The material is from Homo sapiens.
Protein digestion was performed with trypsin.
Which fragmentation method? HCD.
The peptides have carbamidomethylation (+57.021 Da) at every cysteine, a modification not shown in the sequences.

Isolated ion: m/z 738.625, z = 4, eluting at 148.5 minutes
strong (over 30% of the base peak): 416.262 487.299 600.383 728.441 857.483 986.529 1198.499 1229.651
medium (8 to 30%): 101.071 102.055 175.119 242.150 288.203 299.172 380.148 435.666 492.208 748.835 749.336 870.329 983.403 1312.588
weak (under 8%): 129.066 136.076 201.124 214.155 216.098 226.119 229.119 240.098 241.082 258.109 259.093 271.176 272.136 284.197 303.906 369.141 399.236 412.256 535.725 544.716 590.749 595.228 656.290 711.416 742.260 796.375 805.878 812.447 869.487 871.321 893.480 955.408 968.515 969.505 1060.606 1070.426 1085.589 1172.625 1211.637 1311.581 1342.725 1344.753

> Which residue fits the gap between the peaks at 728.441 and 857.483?
Observed 129.042, residue mass 129.043, matched to glutamate (E).

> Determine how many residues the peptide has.
Number of residues: 25.

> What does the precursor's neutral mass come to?
2950.471 Da = 4 × (m/z − 1.00728).

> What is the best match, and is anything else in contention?
GRYCMQLAQIQEMIGSVEEQLAQLR
Match probability: 90%

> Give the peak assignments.
101.071 (Q immonium) | 102.055 (E immonium) | 136.076 (Y immonium) | 175.119 (y1+) | 201.124 (int. VE-CO) | 214.155 (int. QL-CO) | 229.119 (int. VE) | 240.098 (int. QE-H2O) | 241.082 (int. EE-H2O) | 242.150 (int. QL) | 258.109 (int. QE) | 259.093 (int. EE) | 271.176 (y2-NH3+) | 288.203 (y2+) | 399.236 (y3-NH3+) | 416.262 (y3+) | 487.299 (y4+) | 600.383 (y5+) | 711.416 (y6-NH3+) | 728.441 (y6+) | 857.483 (y7+) | 968.515 (y8-H2O+) | 969.505 (y8-NH3+) | 986.529 (y8+) | 1085.589 (y9+) | 1172.625 (y10+) | 1211.637 (y11-H2O+) | 1229.651 (y11+) | 1342.725 (y12+)